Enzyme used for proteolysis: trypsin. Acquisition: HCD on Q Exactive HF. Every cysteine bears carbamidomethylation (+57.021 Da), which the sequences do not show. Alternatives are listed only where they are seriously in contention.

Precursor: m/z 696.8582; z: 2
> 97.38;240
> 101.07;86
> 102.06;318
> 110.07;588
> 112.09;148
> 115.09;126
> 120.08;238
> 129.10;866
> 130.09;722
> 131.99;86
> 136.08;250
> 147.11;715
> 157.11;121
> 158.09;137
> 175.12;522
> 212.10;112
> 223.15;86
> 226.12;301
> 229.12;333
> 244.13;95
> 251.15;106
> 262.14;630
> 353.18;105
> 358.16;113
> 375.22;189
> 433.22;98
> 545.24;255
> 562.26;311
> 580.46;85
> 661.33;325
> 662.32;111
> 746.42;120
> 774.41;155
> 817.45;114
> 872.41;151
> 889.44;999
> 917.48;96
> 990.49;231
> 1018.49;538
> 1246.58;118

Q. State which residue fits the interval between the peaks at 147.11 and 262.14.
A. A residue mass of 115.03, that of aspartate (D), matches the observed gap of 115.03.

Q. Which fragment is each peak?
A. 147.11 = y1 +K; 262.14 = y2 +D; 375.22 = y3 +L; 433.22 = b3 +RFE; 562.26 = b4 +E; 661.33 = b5 +V; 774.41 = b6 +L; 889.44 = b7 +D; 1018.49 = b8 +E; 1246.58 = b10 +LD; 129.10 = y1-H2O; 130.09 = y1-NH3; 244.13 = y2-H2O; 545.24 = b4-NH3; 872.41 = b7-NH3; 746.42 = a6; 990.49 = a8; 229.12 = int(EV); 358.16 = int(EEV); 102.06 = imm E; 112.09 = imm R-NH3; 120.08 = imm F

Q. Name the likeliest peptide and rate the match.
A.
#1 RFEEVLDELDK	confident

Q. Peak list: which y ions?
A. y1, y2 and y3.

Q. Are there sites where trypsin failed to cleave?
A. missed=1; after R1.

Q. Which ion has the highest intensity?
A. Peak at m/z 889.44, assigned b7: the first 7 residues (RFEEVLD), charge 1+.

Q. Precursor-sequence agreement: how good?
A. The computed m/z is 696.8539; the error is therefore +6.2 ppm.